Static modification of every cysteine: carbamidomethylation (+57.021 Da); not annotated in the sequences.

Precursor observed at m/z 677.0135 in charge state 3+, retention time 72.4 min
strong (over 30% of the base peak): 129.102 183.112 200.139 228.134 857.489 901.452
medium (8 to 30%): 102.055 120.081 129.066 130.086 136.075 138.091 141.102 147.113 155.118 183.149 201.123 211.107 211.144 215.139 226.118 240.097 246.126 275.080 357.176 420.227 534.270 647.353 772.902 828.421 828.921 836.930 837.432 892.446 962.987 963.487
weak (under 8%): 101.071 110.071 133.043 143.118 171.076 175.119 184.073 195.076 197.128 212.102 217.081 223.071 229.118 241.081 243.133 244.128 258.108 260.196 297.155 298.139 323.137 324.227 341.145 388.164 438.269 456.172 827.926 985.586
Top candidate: NLEQTDLDDKPLLNCIK (confident)
Molecular formula: C86H145N23O31S
Theoretical neutral mass: 2028.0198 Da
Precursor error: -0.5 ppm
Share of listed intensity explained: 69%
Bond coverage: 10 of 16
Residues the ladder does not order: N1-L2, T5-D9, P11-L12
Explained peaks: 101.071: immonium Q, 102.055: immonium E, 129.102: y1-H2O, 130.086: y1-NH3, 133.043: immonium C(cam), 147.113: y1, 183.149: internal-PL-CO, 200.139: a2, 201.123: internal-DL-CO, 211.107: b2-NH3, 211.144: internal-PL, 215.139: internal-LE-CO, 217.081: internal-TD, 228.134: b2, 229.118: internal-DL, 240.097: internal-EQ-H2O, 243.133: internal-LE, 244.128: internal-DK, 258.108: internal-EQ, 260.196: y2, 275.080: internal-NC, 324.227: internal-PLL, 357.176: b3, 388.164: internal-LNC, 420.227: y3, 438.269: internal-PLLN, 534.270: y4, 647.353: y5, 772.902: y13++, 827.926: y14-H2O++, 828.421: y14-NH3++, 828.921: y14-NH3++ M+1, 836.930: y14++, 837.432: y14++ M+1, 857.489: y7, 892.446: y15-H2O++, 901.452: y15++, 985.586: y8

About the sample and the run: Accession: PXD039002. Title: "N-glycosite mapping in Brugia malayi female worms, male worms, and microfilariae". The specimen is from Brugia malayi. Sample conditions: material: microfilariae; time: microfilariae; treatment: PNGase F deglycosylation in 18O water; extract: total tryptic peptides (no enrichment). The proteins underwent trypsin digestion. Instrument: Q Exactive, HCD.